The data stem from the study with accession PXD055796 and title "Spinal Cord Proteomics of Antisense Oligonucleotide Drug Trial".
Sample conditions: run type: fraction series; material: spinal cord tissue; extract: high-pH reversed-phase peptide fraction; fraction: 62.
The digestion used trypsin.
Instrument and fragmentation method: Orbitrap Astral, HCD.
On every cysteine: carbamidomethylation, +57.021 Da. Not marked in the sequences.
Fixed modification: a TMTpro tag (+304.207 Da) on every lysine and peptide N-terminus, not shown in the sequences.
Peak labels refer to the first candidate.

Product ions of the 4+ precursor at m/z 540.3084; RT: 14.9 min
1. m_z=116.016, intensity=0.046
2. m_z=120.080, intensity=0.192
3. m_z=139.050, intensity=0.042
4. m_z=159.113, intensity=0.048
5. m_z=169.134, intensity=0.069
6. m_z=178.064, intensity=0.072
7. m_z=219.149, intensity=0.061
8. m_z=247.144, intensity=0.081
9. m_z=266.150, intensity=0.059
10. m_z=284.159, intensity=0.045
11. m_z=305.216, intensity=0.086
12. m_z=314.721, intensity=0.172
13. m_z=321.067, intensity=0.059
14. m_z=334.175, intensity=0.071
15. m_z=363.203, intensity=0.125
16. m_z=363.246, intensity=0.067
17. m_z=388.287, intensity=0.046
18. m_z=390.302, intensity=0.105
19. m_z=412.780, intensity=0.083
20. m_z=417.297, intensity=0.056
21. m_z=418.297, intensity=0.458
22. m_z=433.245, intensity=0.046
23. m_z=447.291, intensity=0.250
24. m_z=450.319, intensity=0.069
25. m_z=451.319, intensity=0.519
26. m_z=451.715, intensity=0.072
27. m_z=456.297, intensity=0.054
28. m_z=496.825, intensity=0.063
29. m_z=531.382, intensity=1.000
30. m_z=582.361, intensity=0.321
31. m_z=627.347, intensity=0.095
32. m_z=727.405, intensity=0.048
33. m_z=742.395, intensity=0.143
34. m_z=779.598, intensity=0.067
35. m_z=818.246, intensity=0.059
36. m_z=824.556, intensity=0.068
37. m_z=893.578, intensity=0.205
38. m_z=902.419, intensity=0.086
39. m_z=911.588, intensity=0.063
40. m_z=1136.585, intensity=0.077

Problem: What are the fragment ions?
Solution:
* 451.319 = y1 +K
* 582.361 = y2 +M
* 742.395 = y3 +C
* 902.419 = y4 +C
* 451.715 = y4++
* 418.297 = b1 +I
* 531.382 = b2 +L
* 824.556 = b5 +PPV
* 911.588 = b6 +S
* 893.578 = b6-H2O
* 390.302 = a1
* 219.149 = VF-CO internal
* 247.144 = VF internal
* 266.150 = PVS-H2O internal
* 284.159 = PVS internal
* 321.067 = CC internal
* 334.175 = SVF internal
* 433.245 = VSVF internal
* 627.347 = PPVSVF internal
* 120.080 = F immonium
* 305.216 = whole tag

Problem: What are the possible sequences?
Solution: ILPPVSVFVCCMK
How sure: near certain, 99%

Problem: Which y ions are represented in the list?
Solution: y1, y2, y3 and y4.

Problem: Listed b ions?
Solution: b1, b2, b5 and b6.

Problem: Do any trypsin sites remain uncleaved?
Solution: No, none.

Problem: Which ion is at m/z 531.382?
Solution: m/z 531.382 represents b2, namely the first 2 residues (IL), charge 1+.